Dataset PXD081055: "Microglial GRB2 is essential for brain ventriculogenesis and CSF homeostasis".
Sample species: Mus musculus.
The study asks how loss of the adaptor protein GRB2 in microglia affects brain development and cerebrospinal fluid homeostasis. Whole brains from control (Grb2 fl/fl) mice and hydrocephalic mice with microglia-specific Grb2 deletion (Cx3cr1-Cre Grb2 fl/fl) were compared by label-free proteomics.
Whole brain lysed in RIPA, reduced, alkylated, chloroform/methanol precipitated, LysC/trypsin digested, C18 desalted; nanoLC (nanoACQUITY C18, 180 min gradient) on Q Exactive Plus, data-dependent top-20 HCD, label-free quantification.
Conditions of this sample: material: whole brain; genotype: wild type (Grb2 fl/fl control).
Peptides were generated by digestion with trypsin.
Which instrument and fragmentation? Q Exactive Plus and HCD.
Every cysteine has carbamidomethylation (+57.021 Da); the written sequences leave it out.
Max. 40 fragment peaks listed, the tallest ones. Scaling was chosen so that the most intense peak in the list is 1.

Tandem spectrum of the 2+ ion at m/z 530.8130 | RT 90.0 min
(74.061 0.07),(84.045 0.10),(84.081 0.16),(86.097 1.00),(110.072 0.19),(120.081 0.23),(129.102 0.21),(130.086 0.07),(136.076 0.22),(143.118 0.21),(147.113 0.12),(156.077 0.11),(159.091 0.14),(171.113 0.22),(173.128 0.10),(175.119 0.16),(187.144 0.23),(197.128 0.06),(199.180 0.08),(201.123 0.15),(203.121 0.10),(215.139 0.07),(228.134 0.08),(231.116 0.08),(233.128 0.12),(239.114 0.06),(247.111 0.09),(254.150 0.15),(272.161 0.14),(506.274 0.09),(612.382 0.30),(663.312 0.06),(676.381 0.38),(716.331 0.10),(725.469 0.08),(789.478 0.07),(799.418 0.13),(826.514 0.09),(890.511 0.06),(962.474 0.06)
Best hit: VATLGLLM[Oxidation]AR 99%
Modifications: oxidation on M8 | Precursor error: +0.4 ppm | Matched intensity: 54% | Cleavages seen: 5 of 9 | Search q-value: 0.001 | From protein: Neurochondrin (Ncdn, Q9Z0E0) | Residues: 569-578 | Taxon: Mus musculus
Fragment assignments:
imm(T)	74.06
imm(L/I)	86.10
a2+	143.12
b2+	171.11
y1+	175.12
int TL-CO	187.14
int TL-H2O	197.13
int TL	215.14
b3-H2O+	254.15
b3+	272.16
y4+	506.27
y6-CH4SO+	612.38
y6+	676.38
y7-CH4SO+	725.47
y8-CH4SO+	826.51
y8+	890.51